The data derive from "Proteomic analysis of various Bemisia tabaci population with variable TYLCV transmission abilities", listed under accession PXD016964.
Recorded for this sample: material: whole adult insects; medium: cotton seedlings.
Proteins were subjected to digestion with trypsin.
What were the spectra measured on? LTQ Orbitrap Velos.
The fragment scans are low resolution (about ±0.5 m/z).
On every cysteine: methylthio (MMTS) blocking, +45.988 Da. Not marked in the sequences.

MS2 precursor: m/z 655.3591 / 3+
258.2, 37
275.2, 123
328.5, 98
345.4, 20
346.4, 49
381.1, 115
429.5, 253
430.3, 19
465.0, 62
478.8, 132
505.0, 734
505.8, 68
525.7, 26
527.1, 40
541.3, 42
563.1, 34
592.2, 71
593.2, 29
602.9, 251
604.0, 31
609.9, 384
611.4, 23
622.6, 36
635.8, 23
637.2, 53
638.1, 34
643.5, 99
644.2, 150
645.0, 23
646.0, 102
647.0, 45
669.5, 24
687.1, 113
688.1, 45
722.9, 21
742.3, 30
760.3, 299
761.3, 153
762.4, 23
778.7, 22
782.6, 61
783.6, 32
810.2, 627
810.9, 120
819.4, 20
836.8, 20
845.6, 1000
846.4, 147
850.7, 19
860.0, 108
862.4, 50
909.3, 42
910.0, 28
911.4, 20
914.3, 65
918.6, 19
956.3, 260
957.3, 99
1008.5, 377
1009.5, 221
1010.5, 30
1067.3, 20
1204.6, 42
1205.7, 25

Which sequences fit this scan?
HHAPCPAPVPEIKPVVVK - 99%

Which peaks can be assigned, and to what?
b2 (275.2) | b7++ (381.1) | b8++ (429.5) | b9++ (478.8) | y9++ (505.0) | b10++ (527.1) | y5 (541.3) | b5 (592.2) | b5 isotope (593.2) | y11++ (602.9) | y17+++ (609.9) | y6 (669.5) | y13++ (687.1) | b7-H2O (742.3) | b7 (760.3) | b7 isotope (761.3) | y7 (782.6) | y7 isotope (783.6) | y15++ (810.2) | y16++ (845.6) | b16++ (860.0) | b9 (956.3) | b9 isotope (957.3) | y9 (1008.5) | y9 isotope (1009.5)

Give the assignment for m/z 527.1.
Assignment for m/z 527.1: b10++, i.e. the first 10 residues (HHAPCPAPVP), charge 2+.